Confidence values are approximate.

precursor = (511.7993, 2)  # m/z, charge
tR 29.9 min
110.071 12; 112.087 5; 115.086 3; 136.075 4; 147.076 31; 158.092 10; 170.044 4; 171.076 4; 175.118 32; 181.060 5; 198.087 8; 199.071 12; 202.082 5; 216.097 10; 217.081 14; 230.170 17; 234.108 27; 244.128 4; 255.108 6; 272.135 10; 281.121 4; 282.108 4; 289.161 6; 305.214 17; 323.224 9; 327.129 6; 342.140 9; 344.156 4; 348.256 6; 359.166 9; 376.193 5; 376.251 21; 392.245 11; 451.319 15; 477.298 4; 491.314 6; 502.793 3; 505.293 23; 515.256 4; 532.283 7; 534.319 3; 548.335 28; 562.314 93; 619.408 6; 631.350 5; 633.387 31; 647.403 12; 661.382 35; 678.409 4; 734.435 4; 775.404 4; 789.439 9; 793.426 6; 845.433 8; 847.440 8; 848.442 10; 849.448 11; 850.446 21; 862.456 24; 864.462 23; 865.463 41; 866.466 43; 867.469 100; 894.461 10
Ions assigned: 112.09: imm. R-NH3, 158.09: y(1)-NH3, 175.12: y(1), 272.14: y(2)-NH3, 289.16: y(2), 305.21: whole tag, 359.17: y(3)-NH3, 376.19: y(3), 392.25: b(1), 491.31: b(2), 502.79: p-H2O^2+, 515.26: y(5)-NH3, 532.28: y(5), 548.34: b(3), 619.41: a(4), 631.35: y(6), 647.40: b(4), 734.44: b(5)
Peptide: [TMTpro]-SVGVSNR
Match confidence: confident
Chemical formula: C36[13C]7H76N12[15N]2O14 | Calculated mass: 1021.5841 Da | Mass error: -0.0 ppm | Matched intensity: 19% | Cleavages seen: 6 of 6 | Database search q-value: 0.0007 | Protein's organism: Mus musculus | Measured neutral mass: 1021.584 Da | Order not shown by the fragments: none

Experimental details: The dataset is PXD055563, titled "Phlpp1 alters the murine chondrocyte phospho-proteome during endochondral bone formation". This one is from Mus musculus. Sample details: material: chondrocytes; extract: total protein (unenriched); fraction: 11. Protein cleavage by trypsin. MS/MS acquired on Orbitrap Fusion Lumos.